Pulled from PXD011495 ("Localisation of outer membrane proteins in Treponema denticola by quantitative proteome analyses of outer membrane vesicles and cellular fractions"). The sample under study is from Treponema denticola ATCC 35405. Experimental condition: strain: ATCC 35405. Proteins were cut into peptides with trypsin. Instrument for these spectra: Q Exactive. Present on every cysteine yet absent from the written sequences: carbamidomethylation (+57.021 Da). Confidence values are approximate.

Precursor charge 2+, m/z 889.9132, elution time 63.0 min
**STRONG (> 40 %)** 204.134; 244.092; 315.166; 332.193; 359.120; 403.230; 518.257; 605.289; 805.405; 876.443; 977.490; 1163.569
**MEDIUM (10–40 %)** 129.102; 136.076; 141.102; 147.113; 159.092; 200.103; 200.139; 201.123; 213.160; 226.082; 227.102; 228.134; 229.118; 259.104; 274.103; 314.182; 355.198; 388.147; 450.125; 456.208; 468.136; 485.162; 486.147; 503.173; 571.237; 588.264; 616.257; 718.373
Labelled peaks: y1 +K (147.11), y2 +G (204.13), y3 +Q (332.19), y4 +A (403.23), y5 +D (518.26), y6 +S (605.29), y7 +I (718.37), y8 +S (805.41), y9 +A (876.44), y10 +T (977.49), y11 +W (1163.57), b3 +GSN (259.10), b4 +E (388.15), b5 +D (503.17), b6 +L (616.26), y1-18 (129.10), y3-18 (314.18), y3-17 (315.17), y6-17 (588.26), b5-18 (485.16), b5-17 (486.15), int. AQ (200.10), int. SI (201.12), int. NE-18 (226.08), int. DL (229.12), int. NE (244.09), int. SDA (274.10), int. NED (359.12), imm(W) (159.09)
Sequence: GSNEDLWTASISDAQGK, almost certain, 99%
PTMs: none; Elemental formula: C74H115N21O30; Calculated mass: 1777.8119 Da; Explained intensity: 83%; Cleavages seen: 14 of 16; Source protein: OmpA family protein (TDE_2028, Q73L37); Species: Treponema denticola